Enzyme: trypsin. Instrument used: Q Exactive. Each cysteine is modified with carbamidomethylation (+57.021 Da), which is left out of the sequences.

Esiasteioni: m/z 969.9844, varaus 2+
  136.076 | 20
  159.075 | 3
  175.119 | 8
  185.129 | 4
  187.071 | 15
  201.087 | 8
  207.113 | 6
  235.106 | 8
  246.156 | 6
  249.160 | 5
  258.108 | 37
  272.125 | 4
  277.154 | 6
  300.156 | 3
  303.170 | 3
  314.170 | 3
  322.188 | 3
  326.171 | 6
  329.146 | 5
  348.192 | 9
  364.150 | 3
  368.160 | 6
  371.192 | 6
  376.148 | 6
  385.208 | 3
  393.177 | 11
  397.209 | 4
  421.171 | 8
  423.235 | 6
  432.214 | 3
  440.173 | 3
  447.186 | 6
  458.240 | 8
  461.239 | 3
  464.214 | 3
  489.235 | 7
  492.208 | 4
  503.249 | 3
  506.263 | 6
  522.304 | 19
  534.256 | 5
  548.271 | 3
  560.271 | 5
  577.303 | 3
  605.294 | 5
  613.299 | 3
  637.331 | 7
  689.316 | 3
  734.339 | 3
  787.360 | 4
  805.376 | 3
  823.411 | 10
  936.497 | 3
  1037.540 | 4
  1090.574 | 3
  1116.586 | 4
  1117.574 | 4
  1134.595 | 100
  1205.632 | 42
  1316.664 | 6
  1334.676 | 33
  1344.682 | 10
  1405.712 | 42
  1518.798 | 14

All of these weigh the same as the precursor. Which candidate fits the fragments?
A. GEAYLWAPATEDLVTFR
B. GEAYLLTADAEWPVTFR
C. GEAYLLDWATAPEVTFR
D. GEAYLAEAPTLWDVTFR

Best fit: D
Totals of matched b and y ions: 10 for A, 10 for B, 10 for C and 20 for D.

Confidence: confident
What each peak is: 175.119 [y1]; 322.188 [y2]; 423.235 [y3]; 522.304 [y4]; 637.331 [y5]; 823.411 [y6]; 936.497 [y7]; 1037.540 [y8]; 1134.595 [y9]; 1205.632 [y10]; 1334.676 [y11]; 1405.712 [y12]; 1518.798 [y13]; 187.071 [b2]; 258.108 [b3]; 421.171 [b4]; 534.256 [b5]; 605.294 [b6]; 734.339 [b7]; 805.376 [b8]; 1116.586 [y9-18]; 1117.574 [y9-17]; 1316.664 [y11-18]; 787.360 [b8-18]; 159.075 [a2]; 393.177 [a4]; 506.263 [a5]; 185.129 [LA internal]; 201.087 [EA internal]; 207.113 [AY-28 internal]; 235.106 [AY internal]; 249.160 [YL-28 internal]; 272.125 [AEA internal]; 277.154 [YL internal]; 314.170 [LAE internal]; 348.192 [AYL internal]; 364.150 [EAY internal]; 385.208 [LAEA internal]; 613.299 [PTLWD internal]; 136.076 [Y immonium]